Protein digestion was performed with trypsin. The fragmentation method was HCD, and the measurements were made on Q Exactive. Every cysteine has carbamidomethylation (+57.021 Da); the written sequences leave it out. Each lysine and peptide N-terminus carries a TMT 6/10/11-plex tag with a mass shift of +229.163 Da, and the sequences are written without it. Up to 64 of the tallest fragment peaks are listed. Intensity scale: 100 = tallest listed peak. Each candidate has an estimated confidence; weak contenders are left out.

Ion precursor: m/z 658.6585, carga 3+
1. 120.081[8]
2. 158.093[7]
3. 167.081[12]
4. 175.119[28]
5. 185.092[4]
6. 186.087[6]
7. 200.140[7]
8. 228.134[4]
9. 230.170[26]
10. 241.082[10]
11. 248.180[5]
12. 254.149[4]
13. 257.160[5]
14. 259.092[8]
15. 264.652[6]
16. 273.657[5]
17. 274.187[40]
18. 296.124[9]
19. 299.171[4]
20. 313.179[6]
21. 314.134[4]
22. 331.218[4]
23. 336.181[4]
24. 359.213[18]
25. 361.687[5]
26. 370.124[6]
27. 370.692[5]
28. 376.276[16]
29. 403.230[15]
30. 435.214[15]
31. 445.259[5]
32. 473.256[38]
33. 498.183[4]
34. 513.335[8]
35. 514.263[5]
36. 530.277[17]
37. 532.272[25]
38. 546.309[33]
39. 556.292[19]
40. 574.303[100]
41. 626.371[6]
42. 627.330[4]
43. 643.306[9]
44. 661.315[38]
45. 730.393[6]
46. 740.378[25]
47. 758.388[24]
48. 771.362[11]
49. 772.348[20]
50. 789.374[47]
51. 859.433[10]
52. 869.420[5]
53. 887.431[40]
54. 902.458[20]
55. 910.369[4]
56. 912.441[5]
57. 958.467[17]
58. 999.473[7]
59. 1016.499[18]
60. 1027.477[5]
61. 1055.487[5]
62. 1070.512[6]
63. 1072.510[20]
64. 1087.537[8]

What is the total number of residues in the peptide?
The peptide has 15 residues.

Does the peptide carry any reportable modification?
No, none to report.

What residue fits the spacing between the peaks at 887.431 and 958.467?
gap=71.036; residue=alanine (A); residue mass=71.037

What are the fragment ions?
175.119 y1+, 274.187 y2+, 403.230 y3+, 532.272 y4+, 661.315 y5+, 789.374 y6+, 902.458 y7+, 1016.499 y8+, 1087.537 y9+, 359.213 b1+, 473.256 b2+, 574.303 b3+, 758.388 b5+, 887.431 b6+, 958.467 b7+, 1072.510 b8+, 158.093 y1-NH3+, 257.160 y2-NH3+, 514.263 y4-H2O+, 643.306 y5-H2O+, 771.362 y6-H2O+, 772.348 y6-NH3+, 999.473 y8-NH3+, 1070.512 y9-NH3+, 556.292 b3-H2O+, 740.378 b5-H2O+, 869.420 b6-H2O+, 1055.487 b8-NH3+, 331.218 a1+, 445.259 a2+, 546.309 a3+, 730.393 a5+, 859.433 a6+, 167.081 int(PS-H2O), 185.092 int(PS), 186.087 int(AN), 200.140 int(NL-CO), 228.134 int(NL), 241.082 int(EE-H2O), 259.092 int(EE), 296.124 int(PSE-H2O), 299.171 int(ANL), 314.134 int(PSE), 230.170 cleaved tag

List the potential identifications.
ENTPSEANLQEEEVR
Confidence: high
Could also be: -

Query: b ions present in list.
b1, b2, b3, b5, b6, b7 and b8.

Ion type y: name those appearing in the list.
y1, y2, y3, y4, y5, y6, y7, y8 and y9.